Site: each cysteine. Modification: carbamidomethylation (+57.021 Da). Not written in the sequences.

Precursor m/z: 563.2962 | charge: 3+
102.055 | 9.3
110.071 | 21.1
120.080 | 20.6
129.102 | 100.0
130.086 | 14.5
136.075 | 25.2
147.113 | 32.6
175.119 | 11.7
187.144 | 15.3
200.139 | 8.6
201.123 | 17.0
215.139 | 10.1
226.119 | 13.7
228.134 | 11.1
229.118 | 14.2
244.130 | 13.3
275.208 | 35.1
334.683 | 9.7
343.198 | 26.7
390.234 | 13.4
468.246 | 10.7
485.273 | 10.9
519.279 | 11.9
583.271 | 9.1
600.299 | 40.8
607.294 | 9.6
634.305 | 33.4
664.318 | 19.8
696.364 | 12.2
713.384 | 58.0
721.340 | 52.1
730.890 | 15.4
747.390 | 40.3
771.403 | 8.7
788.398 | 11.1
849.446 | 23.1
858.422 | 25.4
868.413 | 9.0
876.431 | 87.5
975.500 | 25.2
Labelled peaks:
mz,ion
102.055,immonium E
129.102,y1-H2O+
130.086,y1-NH3+
147.113,y1+
200.139,int NI-CO
201.123,a2+
228.134,int NI
229.118,b2+
244.130,int DK
275.208,y2+
390.234,y3+
468.246,b4-H2O+
485.273,int KENI
519.279,y4+
583.271,b5-NH3+
600.299,b5+
634.305,y5+
696.364,b6-NH3+
713.384,b6+
747.390,y6+
858.422,y7-H2O+
876.431,y7+
975.500,y8+
Best match: LDKENIVELDEDKK 0.99
Mods: none | Formula: C72H122N18O28 | Monoisotopic mass: 1686.8676 Da | Intensity explained: 68% | Cleavages seen: 10 of 13 | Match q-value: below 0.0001 | Measured neutral mass: 1686.867 Da

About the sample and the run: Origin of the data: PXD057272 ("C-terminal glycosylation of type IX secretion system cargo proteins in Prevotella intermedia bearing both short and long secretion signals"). The biological source of the sample is Prevotella intermedia ATCC 25611 = DSM 20706. Proteolysis was carried out with trypsin. Spectra from Orbitrap Fusion Lumos.